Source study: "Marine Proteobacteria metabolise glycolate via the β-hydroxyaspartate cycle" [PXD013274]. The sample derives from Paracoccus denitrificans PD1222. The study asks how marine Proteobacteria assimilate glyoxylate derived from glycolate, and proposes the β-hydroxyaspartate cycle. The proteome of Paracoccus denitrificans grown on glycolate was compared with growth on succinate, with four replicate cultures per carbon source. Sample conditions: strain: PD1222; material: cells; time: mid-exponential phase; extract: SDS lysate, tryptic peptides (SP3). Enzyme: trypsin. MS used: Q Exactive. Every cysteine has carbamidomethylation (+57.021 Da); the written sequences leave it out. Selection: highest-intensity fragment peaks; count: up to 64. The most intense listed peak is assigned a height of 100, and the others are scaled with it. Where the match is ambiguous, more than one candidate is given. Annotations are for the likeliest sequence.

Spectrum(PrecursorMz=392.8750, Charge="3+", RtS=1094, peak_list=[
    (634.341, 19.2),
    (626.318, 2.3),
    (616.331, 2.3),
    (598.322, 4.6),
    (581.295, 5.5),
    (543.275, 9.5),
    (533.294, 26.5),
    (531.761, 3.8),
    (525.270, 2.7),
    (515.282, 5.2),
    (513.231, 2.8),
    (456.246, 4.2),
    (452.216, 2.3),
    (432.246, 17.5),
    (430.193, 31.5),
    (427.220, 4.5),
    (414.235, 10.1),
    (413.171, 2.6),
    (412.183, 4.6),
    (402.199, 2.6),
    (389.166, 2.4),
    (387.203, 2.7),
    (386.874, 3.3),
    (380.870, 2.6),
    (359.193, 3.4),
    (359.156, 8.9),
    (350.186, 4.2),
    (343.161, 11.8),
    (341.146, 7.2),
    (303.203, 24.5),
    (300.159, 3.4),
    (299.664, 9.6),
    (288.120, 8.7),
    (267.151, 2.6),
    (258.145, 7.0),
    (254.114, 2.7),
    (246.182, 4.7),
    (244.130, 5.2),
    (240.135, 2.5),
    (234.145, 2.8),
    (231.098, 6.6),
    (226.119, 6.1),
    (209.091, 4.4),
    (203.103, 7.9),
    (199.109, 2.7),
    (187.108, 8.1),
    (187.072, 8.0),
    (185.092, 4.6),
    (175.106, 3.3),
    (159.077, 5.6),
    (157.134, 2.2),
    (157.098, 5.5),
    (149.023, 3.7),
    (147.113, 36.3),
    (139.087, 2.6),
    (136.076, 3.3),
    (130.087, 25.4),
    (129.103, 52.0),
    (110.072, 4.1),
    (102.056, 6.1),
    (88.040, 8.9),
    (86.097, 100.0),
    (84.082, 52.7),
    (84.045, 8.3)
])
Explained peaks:
86.097 → immonium L/I
84.082 → immonium K-NH3
129.103 → y1-H2O
147.113 → y1
430.193 → b4
533.294 → y5
130.087 → y1-NH3
303.203 → y3
634.341 → y6
432.246 → y4
414.235 → y4-H2O
543.275 → b5
88.040 → a1
359.156 → b3
288.120 → int TEG
84.045 → immonium E-H2O
187.072 → int DA
203.103 → int TT
341.146 → b3-H2O
258.145 → y5-H2O++
231.098 → int TE
226.119 → b2-H2O
102.056 → immonium E
159.077 → int DA-CO
157.098 → int GV
515.282 → y5-H2O
244.130 → b2
246.182 → y2
412.183 → b4-H2O
185.092 → int TT-H2O
386.874 → precursor-H2O+++
175.106 → int TT-CO
525.270 → b5-H2O
387.203 → precursor-NH3+++
402.199 → a4
267.151 → y5++
413.171 → b4-NH3
389.166 → int TTEG
616.331 → y6-H2O
626.318 → b6-H2O
Assignment: DKDALTTEGVK (high, 99%)
Modifications: none
Monoisotopic mass: 1175.6034 Da
Share of listed intensity explained: 84%
Cleavages seen: 9 of 10
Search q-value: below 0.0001
From protein: Septum site-determining protein MinD (Pden_4712, A1BB79)
Location: 65-75
Protein's organism: Paracoccus denitrificans
Precursor neutral mass: 1175.603 Da